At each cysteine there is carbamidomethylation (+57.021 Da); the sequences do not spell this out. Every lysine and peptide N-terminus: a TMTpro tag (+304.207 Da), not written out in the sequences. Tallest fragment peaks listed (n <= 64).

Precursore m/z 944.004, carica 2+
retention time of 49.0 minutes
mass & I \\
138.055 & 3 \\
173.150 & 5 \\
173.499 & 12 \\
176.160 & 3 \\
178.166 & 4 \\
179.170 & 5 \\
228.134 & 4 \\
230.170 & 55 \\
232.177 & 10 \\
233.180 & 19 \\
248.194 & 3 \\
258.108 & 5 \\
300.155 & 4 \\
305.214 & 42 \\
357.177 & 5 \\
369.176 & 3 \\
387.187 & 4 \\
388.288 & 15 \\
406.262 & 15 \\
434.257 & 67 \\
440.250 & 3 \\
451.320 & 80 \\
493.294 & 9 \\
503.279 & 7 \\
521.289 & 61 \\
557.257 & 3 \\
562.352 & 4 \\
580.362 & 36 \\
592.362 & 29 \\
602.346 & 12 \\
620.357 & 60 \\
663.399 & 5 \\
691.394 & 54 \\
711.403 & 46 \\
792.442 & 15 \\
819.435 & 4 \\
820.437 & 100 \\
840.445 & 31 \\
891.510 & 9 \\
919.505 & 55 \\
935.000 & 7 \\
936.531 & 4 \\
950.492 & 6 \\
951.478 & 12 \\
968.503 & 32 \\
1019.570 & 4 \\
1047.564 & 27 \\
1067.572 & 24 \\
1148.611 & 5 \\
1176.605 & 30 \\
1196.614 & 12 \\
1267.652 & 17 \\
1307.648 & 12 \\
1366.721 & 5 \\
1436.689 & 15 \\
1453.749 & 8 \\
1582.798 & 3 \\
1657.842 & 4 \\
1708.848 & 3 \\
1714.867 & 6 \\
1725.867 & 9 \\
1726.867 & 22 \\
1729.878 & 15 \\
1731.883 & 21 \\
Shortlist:
1. ESVAEVQEMEK (confidence 0.99)
Elemental formula: C68[13C]14H137N15[15N]4O28S; Monoisotopic mass: 1885.9952 Da; Bond coverage: 10 of 10; Source protein: IQ motif and SEC7 domain-containing protein 1 (Iqsec1, A0A0G2JUG7); Position in protein: 858-868; Species: Rattus norvegicus
Assigned peaks: b5 820.437 | y1 451.320 | b1 434.257 | b2 521.289 | b3 620.357 | b6 919.505 | b4 691.394 | y3 711.403 | cleaved tag 305.214 | y2 580.362 | y5 968.503 | y4 840.445 | b8 1176.605 | a3 592.362 | b7 1047.564 | y6 1067.572 | y8 1267.652 | a1 406.262 | b10 1436.689 | a5 792.442 | y7 1196.614 | b9 1307.648 | y5-17 951.478 | b3-18 602.346 | a6 891.510 | a2 493.294 | y10 1453.749 | b2-18 503.279 | precursor-18^2+ 935.000 | y5-18 950.492 | int(QE) 258.108 | a4 663.399 | int(EVQ) 357.177 | a8 1148.611 | y9 1366.721 | int(SVAE) 387.187 | a7 1019.570 | y2-18 562.352 | int(VAE) 300.155 | int(VQ) 228.134

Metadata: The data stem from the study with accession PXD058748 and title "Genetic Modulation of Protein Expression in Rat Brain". Sample source (organism): Rattus norvegicus. Recorded for this sample: material: whole brain. Enzymatic digestion was performed using trypsin. Instrument = Orbitrap Fusion; fragmentation = HCD.